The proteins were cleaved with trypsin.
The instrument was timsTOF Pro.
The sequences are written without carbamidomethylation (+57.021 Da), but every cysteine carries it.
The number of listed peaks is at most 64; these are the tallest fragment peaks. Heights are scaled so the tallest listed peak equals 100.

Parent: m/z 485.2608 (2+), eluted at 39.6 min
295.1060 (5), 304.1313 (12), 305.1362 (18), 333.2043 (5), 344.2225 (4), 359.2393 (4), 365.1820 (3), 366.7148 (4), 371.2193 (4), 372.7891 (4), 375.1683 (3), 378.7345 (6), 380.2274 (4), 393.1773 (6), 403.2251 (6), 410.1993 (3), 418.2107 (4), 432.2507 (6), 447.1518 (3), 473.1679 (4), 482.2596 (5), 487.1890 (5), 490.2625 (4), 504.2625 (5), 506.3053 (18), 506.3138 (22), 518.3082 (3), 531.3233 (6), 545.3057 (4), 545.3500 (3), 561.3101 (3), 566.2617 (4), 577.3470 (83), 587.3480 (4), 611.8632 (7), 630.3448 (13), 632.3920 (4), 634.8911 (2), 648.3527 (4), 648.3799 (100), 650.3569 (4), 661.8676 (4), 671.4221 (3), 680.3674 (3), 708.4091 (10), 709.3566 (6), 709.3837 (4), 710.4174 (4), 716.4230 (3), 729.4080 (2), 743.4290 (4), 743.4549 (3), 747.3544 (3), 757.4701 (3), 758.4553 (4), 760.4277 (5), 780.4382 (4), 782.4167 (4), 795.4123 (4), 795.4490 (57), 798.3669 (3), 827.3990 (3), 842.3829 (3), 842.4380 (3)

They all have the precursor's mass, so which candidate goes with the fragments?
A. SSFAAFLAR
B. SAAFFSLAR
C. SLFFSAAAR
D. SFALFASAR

SSFAAFLAR (A). A count of matched b and y ions gives 7 for A, 2 for B, 1 for C and 1 for D.

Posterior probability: 99%
Annotation:
| m/z | ion |
|---|---|
| 304.1313 | b3-H2O |
| 359.2393 | y3 |
| 365.1820 | a4 |
| 375.1683 | b4-H2O |
| 393.1773 | b4 |
| 506.3053 | y4 |
| 577.3470 | y5 |
| 648.3799 | y6 |
| 795.4123 | b8 |
| 795.4490 | y7 |